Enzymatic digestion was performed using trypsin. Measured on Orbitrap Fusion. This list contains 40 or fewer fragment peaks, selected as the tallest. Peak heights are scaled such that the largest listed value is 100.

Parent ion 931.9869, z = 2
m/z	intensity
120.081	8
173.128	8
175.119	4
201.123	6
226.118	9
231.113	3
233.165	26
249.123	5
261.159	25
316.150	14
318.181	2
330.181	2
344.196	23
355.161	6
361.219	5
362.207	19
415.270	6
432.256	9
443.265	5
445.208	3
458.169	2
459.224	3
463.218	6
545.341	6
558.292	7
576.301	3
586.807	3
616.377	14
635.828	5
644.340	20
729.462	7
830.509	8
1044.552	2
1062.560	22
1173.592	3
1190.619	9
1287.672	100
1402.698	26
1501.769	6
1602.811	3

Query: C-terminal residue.
Arginine, i.e. R.

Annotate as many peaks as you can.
[(175.119, "y1 +R"), (361.219, "y3 +SV"), (432.256, "y4 +A"), (545.341, "y5 +L"), (616.377, "y6 +A"), (729.462, "y7 +I"), (830.509, "y8 +T"), (1062.560, "y10 +EC"), (1190.619, "y11 +Q"), (1287.672, "y12 +P"), (644.340, "y12++"), (1402.698, "y13 +D"), (1501.769, "y14 +V"), (1602.811, "y15 +T"), (261.159, "b2 +LF"), (362.207, "b3 +T"), (576.301, "b5 +VD"), (1044.552, "y10-H2O"), (1173.592, "y11-NH3"), (586.807, "y11-H2O++"), (635.828, "y12-NH3++"), (344.196, "b3-H2O"), (443.265, "b4-H2O"), (558.292, "b5-H2O"), (233.165, "a2"), (173.128, "TV-CO internal"), (201.123, "TV internal"), (226.118, "PQ internal"), (231.113, "FT-H2O internal"), (249.123, "FT internal"), (316.150, "TVD internal"), (355.161, "PQE internal"), (458.169, "PQEC internal"), (463.218, "FTVD internal"), (120.081, "imm(F)")]

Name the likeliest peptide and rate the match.
LFTVDPQECTIALASVR
Assignment confidence: 99%

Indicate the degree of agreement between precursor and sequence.
The m/z should be 931.9877 in theory, so the error is -0.8 ppm.

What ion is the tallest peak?
That peak, m/z 1287.672, is y12: the last 12 residues (PQECTIALASVR), charge 1+.

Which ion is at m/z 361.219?
m/z 361.219 is assigned as y3, that is, the last 3 residues (SVR), charge 1+.

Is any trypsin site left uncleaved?
No.